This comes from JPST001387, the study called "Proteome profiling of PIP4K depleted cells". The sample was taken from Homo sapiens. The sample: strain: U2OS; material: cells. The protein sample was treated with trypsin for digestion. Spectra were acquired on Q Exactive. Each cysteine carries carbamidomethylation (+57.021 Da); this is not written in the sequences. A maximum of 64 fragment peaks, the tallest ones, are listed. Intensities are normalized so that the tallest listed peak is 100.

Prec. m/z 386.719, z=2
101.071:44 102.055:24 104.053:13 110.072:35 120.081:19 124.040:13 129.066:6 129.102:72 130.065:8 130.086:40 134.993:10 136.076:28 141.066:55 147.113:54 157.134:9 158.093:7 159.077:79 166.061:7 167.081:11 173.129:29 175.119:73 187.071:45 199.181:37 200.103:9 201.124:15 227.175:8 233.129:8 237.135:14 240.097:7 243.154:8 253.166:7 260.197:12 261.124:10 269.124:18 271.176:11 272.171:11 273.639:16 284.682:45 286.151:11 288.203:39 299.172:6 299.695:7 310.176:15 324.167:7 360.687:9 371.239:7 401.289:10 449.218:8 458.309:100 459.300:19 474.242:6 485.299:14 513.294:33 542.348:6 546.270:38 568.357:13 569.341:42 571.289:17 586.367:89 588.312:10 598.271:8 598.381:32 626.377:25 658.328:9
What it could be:
1. GEQGLLR (secure, 98%)
Elemental formula: C32H57N11O11 | Observed mass: 771.423 Da | Order taken from the database: G1-E2
Assigned peaks: 458.309 -> y4, 586.367 -> y5, 159.077 -> a2, 175.119 -> y1, 187.071 -> b2, 101.071 -> imm. Q, 569.341 -> y5-NH3, 288.203 -> y2, 102.055 -> imm. E, 271.176 -> y2-NH3, 401.289 -> y3, 158.093 -> y1-NH3, 299.172 -> int(QGL)